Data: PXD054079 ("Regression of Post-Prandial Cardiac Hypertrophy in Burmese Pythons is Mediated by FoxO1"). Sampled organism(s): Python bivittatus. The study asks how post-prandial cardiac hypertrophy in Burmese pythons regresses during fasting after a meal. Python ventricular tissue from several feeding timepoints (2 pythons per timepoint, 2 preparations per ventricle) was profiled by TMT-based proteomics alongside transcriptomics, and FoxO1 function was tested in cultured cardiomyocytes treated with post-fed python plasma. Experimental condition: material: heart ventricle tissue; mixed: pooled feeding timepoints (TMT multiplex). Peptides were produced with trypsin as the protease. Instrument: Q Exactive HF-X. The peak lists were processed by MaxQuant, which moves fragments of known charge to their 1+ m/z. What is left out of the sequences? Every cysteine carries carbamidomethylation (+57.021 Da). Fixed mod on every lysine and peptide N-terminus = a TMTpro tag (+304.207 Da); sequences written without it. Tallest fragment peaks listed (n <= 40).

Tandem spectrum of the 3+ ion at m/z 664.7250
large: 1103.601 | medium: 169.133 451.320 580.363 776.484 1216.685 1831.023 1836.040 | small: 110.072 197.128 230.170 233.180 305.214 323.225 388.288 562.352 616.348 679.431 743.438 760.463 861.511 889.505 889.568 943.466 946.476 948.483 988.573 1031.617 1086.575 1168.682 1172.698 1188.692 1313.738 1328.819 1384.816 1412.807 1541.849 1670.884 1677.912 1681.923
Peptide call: GRIEEVDIPVEK (0.99)
Formula: C76[13C]14H152N18[15N]4O27; Monoisotopic mass: 1991.1548 Da; Species: Python bivittatus; Precursor neutral mass: 1991.153 Da
Identified fragments: 169.133: internal-PV-CO, 197.128: internal-PV, 305.214: tag ion, 451.320: y1, 562.352: y2-H2O, 580.363: y2, 679.431: y3, 743.438: b4-NH3, 760.463: b4, 776.484: y4, 861.511: a5, 889.505: b5, 889.568: y5, 988.573: b6, 1086.575: b7-NH3, 1103.601: b7, 1188.692: a8, 1216.685: b8, 1313.738: b9, 1384.816: a10, 1412.807: b10, 1541.849: b11